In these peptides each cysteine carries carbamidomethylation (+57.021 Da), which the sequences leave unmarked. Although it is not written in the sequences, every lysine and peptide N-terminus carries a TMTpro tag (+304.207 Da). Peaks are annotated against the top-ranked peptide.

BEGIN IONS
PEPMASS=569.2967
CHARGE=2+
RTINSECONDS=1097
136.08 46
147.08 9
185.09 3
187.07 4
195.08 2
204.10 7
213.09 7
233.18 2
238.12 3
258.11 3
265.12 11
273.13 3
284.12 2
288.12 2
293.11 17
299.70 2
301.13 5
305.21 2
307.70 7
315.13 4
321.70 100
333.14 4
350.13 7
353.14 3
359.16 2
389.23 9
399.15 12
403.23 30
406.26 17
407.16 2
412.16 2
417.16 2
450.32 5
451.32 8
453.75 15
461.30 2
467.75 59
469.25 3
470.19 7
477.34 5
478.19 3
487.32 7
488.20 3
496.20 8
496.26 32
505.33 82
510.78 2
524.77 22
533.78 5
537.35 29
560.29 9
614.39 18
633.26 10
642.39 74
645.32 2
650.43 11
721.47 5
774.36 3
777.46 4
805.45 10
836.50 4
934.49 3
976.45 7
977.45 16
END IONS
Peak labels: immonium Y 136.08, y2 147.08, EG internal 187.07, y3 204.10, YE-CO internal 265.12, HY-CO internal 273.13, YE internal 293.11, HY internal 301.13, intact tag 305.21, y4-H2O 315.13, y4 333.14, YEG internal 350.13, b4++ 403.23, b1 406.26, YEGG internal 407.16, b5++ 467.75, a2 477.34, y5-H2O 478.19, b2-H2O 487.32, y5 496.20, b6++ 496.26, b2 505.33, b7++ 524.77, precursor-H2O++ 560.29, a3 614.39, y6 633.26, b3 642.39, a4 777.46, b4 805.45, b5 934.49
First choice: TVHYEGGA 99%
Modifications: only the fixed ones
Formula: C44[13C]7H77N11[15N]2O16
Theoretical neutral mass: 1136.5787 Da
Bonds covered: 7 of 7
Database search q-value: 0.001
Protein match: Ryanodine receptor 2 (Ryr2, E9Q401)
Protein positions: 259-266
Neutral mass: 1136.579 Da
Stretches of unproven order: none

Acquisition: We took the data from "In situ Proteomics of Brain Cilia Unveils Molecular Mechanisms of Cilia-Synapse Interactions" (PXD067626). The material is from Mus musculus. Sample conditions: extract: streptavidin-enriched biotinylated proteins; fraction: fraction 2. The digesting enzyme was trypsin. Fragmentation: HCD.